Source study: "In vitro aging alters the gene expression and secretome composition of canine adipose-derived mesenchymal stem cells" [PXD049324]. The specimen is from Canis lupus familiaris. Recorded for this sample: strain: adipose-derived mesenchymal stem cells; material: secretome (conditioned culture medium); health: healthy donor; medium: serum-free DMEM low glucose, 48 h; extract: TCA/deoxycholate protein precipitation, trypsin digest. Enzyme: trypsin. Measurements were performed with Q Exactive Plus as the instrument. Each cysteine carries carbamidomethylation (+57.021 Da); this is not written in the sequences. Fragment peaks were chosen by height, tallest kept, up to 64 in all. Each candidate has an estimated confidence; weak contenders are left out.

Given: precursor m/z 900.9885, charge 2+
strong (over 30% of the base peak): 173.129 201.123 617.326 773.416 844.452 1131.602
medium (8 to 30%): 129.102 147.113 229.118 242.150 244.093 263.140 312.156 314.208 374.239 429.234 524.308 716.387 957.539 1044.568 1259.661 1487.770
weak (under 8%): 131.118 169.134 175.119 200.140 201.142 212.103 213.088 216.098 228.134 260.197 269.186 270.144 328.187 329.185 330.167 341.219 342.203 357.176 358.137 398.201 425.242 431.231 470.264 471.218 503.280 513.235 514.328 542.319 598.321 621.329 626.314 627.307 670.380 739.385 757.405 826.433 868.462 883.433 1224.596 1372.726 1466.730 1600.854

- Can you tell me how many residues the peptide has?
  Number of residues: 17.

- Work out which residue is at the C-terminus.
  Lysine, written K.

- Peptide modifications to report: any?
  Negative.

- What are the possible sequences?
  TVLDLQSSIAGVNENLK (confidence 99%)

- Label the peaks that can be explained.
  y1-H2O 129.102 | y1 147.113 | a2 173.129 | internal NL-CO 200.140 | b2 201.123 | internal QS 216.098 | internal NL 228.134 | internal LD 229.118 | internal LQ 242.150 | internal NE 244.093 | y2 260.197 | b3 314.208 | internal VLD 328.187 | internal LQS 329.185 | internal IAGV 341.219 | internal LDL 342.203 | internal DLQ 357.176 | internal NEN 358.137 | y3 374.239 | b4 429.234 | y9-H2O 2+ 470.264 | internal NENL 471.218 | y4 503.280 | a5 514.328 | b5-H2O 524.308 | b5 542.319 | y5 617.326 | y12-H2O 2+ 621.329 | b6 670.380 | y6 716.387 | b7 757.405 | y7 773.416 | b8-H2O 826.433 | y10 1044.568 | y11 1131.602 | y12 1259.661 | y14 1487.770 | y15 1600.854

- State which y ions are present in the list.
  y1, y2, y3, y4, y5, y6, y7, y10, y11, y12, y14 and y15.

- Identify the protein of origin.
  EMILIN-2 (EMILIN2, A0A8C0RW19), residues 2155 to 2171.

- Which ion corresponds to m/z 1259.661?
  The ion at m/z 1259.661 is y12, corresponding to the last 12 residues (QSSIAGVNENLK), charge 1+.

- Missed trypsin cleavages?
  None were missed.